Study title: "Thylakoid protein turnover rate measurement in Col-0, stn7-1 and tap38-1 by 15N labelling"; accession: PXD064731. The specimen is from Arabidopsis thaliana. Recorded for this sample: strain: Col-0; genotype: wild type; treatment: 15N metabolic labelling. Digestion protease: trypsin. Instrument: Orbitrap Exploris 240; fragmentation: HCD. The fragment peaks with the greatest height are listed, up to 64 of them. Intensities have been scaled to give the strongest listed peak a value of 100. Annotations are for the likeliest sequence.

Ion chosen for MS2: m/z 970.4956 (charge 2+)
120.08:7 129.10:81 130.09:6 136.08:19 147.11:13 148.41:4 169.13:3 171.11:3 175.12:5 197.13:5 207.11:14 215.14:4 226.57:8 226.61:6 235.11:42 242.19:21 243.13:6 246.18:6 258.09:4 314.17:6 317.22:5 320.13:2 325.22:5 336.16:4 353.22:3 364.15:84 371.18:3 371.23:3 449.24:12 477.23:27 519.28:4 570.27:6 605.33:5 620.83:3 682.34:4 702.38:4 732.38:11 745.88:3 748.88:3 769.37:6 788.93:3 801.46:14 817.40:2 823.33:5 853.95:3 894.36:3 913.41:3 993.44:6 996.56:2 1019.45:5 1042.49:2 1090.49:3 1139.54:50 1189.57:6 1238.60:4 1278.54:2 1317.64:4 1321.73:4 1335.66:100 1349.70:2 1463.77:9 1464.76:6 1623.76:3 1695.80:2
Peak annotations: y1-H2O at 129.10, y1-NH3 at 130.09, imm. Y at 136.08, y1 at 147.11, PV-CO internal at 169.13, AV internal at 171.11, PV internal at 197.13, a2 at 207.11, EL-CO internal at 215.14, b2 at 235.11, LK internal at 242.19, EL internal at 243.13, y2 at 246.18, PC(+57.02) internal at 258.09, AEL internal at 314.17, y3 at 317.22, KPV internal at 325.22, a3 at 336.16, ELK-H2O internal at 353.22, b3 at 364.15, PC(+57.02)L internal at 371.18, ELK internal at 371.23, a4 at 449.24, b4 at 477.23, y5 at 519.28, y10++ at 570.27, b5 at 605.33, b11-H2O++ at 620.83, y6 at 682.34, b6 at 702.38, y13++ at 732.38, b13-H2O++ at 745.88, y7 at 769.37, y14++ at 788.93, b7 at 801.46, y9 at 1042.49, y10 at 1139.54, y11 at 1238.60, y12-H2O at 1317.64, y12 at 1335.66, y13 at 1463.77, b14 at 1623.76
Proposed peptide: YAELKPVPC(+57.02)LSYSDAVK
Reliability: 0.99
Other contenders: nothing close
Modified residues: carbamidomethylation on C9
Formula: C88H138N20O27S
Theoretical neutral mass: 1938.9761 Da
Mass error: +0.3 ppm
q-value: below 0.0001
Precursor neutral mass: 1938.977 Da
Residues the ladder does not order: Y1-A2, C9-L10, S13-D14